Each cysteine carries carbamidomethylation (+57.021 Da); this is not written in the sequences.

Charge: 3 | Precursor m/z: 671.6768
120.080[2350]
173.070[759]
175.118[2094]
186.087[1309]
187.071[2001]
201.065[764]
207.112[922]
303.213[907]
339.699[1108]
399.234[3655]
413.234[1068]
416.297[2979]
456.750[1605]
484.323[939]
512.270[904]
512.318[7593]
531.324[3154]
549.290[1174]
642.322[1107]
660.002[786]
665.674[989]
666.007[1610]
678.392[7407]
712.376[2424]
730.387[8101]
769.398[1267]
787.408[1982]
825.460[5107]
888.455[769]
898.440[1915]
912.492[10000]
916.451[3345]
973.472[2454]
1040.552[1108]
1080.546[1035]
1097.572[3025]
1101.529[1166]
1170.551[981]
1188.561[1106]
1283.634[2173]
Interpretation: RIELW[Dioxidation]GEGQSFFDIKR
Estimated probability: 0.90
Formula: C91H137N25O27; Precursor mass error: -1.5 ppm; Matched intensity: 97%; Bonds covered: 13 of 15; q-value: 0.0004; Measured neutral mass: 2012.009 Da; Stretches of unproven order: R1-E3
Marked peaks:
120.080[2350] <imm(F)>
173.070[759] <?>
175.118[2094] <y1>
186.087[1309] <int(GQ)>
187.071[2001] <int(GE)>
201.065[764] <?>
207.112[922] <?>
303.213[907] <y2>
339.699[1108] <y5++>
399.234[3655] <b3>
413.234[1068] <y6++>
416.297[2979] <y3>
456.750[1605] <y7++>
484.323[939] <a4>
512.270[904] <y8-NH3++>
512.318[7593] <b4>
531.324[3154] <y4>
549.290[1174] <y9++>
642.322[1107] <y11++>
660.002[786] <?>
665.674[989] <precursor-H2O+++>
666.007[1610] <precursor-NH3+++>
678.392[7407] <y5>
712.376[2424] <b5-H2O>
730.387[8101] <b5>
769.398[1267] <b6-H2O>
787.408[1982] <b6>
825.460[5107] <y6>
888.455[769] <a7>
898.440[1915] <b7-H2O>
912.492[10000] <y7>
916.451[3345] <b7>
973.472[2454] <b8>
1040.552[1108] <y8>
1080.546[1035] <y9-NH3>
1097.572[3025] <y9>
1101.529[1166] <b9>
1170.551[981] <b10-H2O>
1188.561[1106] <b10>
1283.634[2173] <y11>

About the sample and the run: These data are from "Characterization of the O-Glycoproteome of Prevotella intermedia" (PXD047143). Sample from Prevotella intermedia ATCC 25611 = DSM 20706. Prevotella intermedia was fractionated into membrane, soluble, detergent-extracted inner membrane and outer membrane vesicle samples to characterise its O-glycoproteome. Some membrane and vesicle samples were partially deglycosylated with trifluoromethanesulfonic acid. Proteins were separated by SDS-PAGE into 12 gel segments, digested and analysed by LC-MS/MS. Experimental condition: strain: ATCC 25611. Digestion of the proteins employed trypsin. MS/MS acquired on Orbitrap Fusion Lumos.